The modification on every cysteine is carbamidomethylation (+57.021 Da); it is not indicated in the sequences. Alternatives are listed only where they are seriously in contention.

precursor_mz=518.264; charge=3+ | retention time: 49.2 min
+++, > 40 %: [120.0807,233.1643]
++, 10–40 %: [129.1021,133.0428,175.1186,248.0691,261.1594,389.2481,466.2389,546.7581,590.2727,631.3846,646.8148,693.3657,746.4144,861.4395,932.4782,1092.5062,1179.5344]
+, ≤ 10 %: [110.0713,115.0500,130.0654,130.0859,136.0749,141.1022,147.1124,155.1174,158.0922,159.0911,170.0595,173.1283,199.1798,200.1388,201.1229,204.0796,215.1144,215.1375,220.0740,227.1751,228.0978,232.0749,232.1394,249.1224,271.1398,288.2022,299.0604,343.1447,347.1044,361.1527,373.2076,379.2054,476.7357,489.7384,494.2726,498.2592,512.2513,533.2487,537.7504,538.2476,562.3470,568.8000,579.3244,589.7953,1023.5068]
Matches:
#1 FILSCADDK[+114.0429]TLR, 99%
PTMs: a diglycine remnant of ubiquitin on K9; Molecular formula: C66H109N19O22S; Monoisotopic mass: 1551.7715 Da; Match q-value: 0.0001; Protein's organism: Mus musculus; Measured neutral mass: 1551.770 Da
Annotation: [(175.1186, "y1+ +R"), (288.2022, "y2+ +L"), (389.2481, "y3+ +T"), (631.3846, "y4+ +K[+114.0429]"), (746.4144, "y5+ +D"), (861.4395, "y6+ +D"), (932.4782, "y7+ +A"), (1092.5062, "y8+ +C"), (546.7581, "y8++"), (1179.5344, "y9+ +S"), (590.2727, "y9++"), (646.8148, "y10++ +L"), (261.1594, "b2+ +FI"), (158.0922, "y1-NH3+"), (537.7504, "y8-H2O++"), (538.2476, "y8-NH3++"), (233.1643, "a2+"), (173.1283, "int(LS-CO)"), (199.1798, "int(IL-CO)"), (201.1229, "int(LS)"), (204.0796, "int(CA-CO)"), (215.1375, "int(TL)"), (220.0740, "int(SC-CO)"), (227.1751, "int(IL)"), (232.0749, "int(CA)"), (248.0691, "int(SC)"), (343.1447, "int(LSC-H2O)"), (361.1527, "int(LSC)"), (120.0807, "immonium F"), (133.0428, "immonium C(cam)")]

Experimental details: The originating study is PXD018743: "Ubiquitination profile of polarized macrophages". Sample organism: Mus musculus. The sample: material: macrophages; treatment: vehicle (PBS); extract: K-ε-GG ubiquitin remnant peptide enrichment. Cleaved with trypsin. Data were collected with HCD fragmentation on Q Exactive.